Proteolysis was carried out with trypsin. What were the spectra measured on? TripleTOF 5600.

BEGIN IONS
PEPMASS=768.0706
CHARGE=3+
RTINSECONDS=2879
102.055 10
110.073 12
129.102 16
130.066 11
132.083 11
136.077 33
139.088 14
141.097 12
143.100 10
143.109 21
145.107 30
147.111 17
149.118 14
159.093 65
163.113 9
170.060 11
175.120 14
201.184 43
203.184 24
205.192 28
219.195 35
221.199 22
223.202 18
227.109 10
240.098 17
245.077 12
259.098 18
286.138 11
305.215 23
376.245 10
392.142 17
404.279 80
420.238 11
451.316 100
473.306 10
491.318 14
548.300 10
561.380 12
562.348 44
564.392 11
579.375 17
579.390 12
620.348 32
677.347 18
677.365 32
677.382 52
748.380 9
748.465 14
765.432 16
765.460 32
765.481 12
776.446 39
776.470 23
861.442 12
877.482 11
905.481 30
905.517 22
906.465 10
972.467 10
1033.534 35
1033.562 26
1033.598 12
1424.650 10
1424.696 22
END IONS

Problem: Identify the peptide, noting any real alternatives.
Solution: [+304.2054]-VSEGVEQFEDIWQK[+304.2054]
Assignment confidence: almost certain, 99%

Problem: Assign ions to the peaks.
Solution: 451.316 = y(1), 579.375 = y(2), 765.460 = y(3), 906.465 = y(12)(2+), 404.279 = b(1), 491.318 = b(2), 620.348 = b(3), 677.382 = b(4), 776.446 = b(5), 905.481 = b(6), 1033.534 = b(7), 1424.696 = b(10), 562.348 = y(2)-NH3, 473.306 = b(2)-H2O, 245.077 = int(ED), 286.138 = int(EGV), 392.142 = int(FED), 102.055 = immonium E, 159.093 = immonium W, 305.215 = cleaved tag

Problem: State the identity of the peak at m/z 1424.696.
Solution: m/z 1424.696 is assigned as b(10), that is, the first 10 residues (VSEGVEQFED), charge 1+.